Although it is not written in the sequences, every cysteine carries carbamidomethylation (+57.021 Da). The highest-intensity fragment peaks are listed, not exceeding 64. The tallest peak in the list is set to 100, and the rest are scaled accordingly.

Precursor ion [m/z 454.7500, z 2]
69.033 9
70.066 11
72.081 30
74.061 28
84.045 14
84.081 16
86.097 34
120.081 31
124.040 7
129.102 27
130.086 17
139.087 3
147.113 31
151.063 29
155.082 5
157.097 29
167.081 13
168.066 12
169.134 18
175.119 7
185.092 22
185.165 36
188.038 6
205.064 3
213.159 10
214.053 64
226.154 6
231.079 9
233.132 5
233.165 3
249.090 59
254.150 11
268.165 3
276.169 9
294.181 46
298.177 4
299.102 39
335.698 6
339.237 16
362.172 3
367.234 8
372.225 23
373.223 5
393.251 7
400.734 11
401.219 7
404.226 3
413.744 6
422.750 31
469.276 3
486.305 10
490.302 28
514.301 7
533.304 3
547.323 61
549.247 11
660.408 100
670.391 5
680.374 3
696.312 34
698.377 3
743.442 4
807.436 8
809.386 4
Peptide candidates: {"TM(+15.99)LGPVFK": "almost certain"}
Theoretical neutral mass: 907.4837 Da | Error: +1.9 ppm | Explained intensity: 60% | Backbone bonds with an ion: 7 of 7 | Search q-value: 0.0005 | From protein: Translation elongation factor IF5A C-terminal domain-containing protein (SMACR_01601, A0A8S8ZZ67) | Position in protein: 97-104 | Specificity: one end was not made by the enzyme | Residues the ladder does not order: none
Peak labels:
69.033 9 ?
70.066 11 imm. P
72.081 30 imm. V
74.061 28 a(1)
84.045 14 ?
84.081 16 imm. K-NH3
86.097 34 imm. L/I
120.081 31 imm. F
124.040 7 ?
129.102 27 y(1)-H2O
130.086 17 y(1)-NH3
139.087 3 ?
147.113 31 y(1)
151.063 29 ?
155.082 5 internal GP
157.097 29 ?
167.081 13 ?
168.066 12 ?
169.134 18 ?
175.119 7 ?
185.092 22 b(2)-CH4SO
185.165 36 ?
188.038 6 ?
205.064 3 ?
213.159 10 ?
214.053 64 ?
226.154 6 ?
231.079 9 b(2)-H2O
233.132 5 ?
233.165 3 ?
249.090 59 b(2)
254.150 11 internal GPV
268.165 3 internal LGP
276.169 9 y(2)-H2O
294.181 46 y(2)
298.177 4 b(3)-CH4SO
299.102 39 ?
335.698 6 ?
339.237 16 ?
362.172 3 b(3)
367.234 8 internal LGPV
372.225 23 y(7)-CH4SO²⁺
373.223 5 ?
393.251 7 y(3)
400.734 11 ?
401.219 7 internal GPVF
404.226 3 y(7)²⁺
413.744 6 ?
422.750 31 prec-CH4SO²⁺
469.276 3 ?
486.305 10 ?
490.302 28 y(4)
514.301 7 ?
533.304 3 ?
547.323 61 y(5)
549.247 11 ?
660.408 100 y(6)
670.391 5 ?
680.374 3 ?
696.312 34 ?
698.377 3 ?
743.442 4 y(7)-CH4SO
807.436 8 y(7)
809.386 4 ?

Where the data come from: The sample comes from Sordaria macrospora. The sample: strain: R19027 (wild type); genotype: wild type; genome: PRJNA391581; material: mycelium; time: 7 days; medium: BMM liquid medium; method: trypsin digestion, pH 8. Digestion enzyme: trypsin.